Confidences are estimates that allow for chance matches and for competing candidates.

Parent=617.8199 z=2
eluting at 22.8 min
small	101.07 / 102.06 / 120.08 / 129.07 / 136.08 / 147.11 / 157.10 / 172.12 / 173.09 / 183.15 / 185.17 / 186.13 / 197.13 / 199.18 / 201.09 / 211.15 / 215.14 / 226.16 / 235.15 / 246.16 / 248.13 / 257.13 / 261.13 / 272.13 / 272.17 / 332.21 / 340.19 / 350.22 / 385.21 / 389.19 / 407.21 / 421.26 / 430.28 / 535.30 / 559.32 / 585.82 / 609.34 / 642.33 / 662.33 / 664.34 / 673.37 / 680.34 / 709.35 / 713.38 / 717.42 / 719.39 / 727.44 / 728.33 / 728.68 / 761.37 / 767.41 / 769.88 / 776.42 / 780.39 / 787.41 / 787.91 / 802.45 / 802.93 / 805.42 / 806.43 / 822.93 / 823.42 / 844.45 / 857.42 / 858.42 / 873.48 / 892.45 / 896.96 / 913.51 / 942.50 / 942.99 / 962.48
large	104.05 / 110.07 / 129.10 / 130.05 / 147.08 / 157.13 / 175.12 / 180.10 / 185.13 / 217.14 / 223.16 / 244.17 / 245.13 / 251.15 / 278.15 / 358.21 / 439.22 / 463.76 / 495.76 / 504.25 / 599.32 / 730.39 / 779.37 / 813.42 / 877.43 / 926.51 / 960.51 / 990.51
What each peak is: 175.12 y1 +R; 246.16 y2 +A; 430.28 y4 +AI; 559.32 y5 +E; 673.37 y6 +N; 730.39 y7 +G; 877.43 y8 +M(ox); 439.22 y8++; 990.51 y9 +L; 495.76 y9++; 245.13 b2 +ML; 358.21 b3 +L; 813.42 y8-CH4SO; 926.51 y9-CH4SO; 463.76 y9-CH4SO++; 217.14 a2; 585.82 prec-CH4SO++; 385.21 internal-EAIA; 102.06 imm E; 104.05 imm M
Peptide: MLLM(ox)GNEAIAR
Estimated confidence: 0.99
Molecular formula: C51H91N15O16S2; Calculated mass: 1233.6210 Da; Precursor error: +3.5 ppm; Cleavages seen: 8 of 10; Neutral mass: 1233.625 Da; Order not shown by the fragments: M1-L2, A8-I9

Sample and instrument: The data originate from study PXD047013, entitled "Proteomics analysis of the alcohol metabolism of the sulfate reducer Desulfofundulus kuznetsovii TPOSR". Sample: Desulfofundulus sp. TPOSR. enzyme=trypsin. The instrument was Orbitrap Exploris 480, and the fragmentation method was HCD.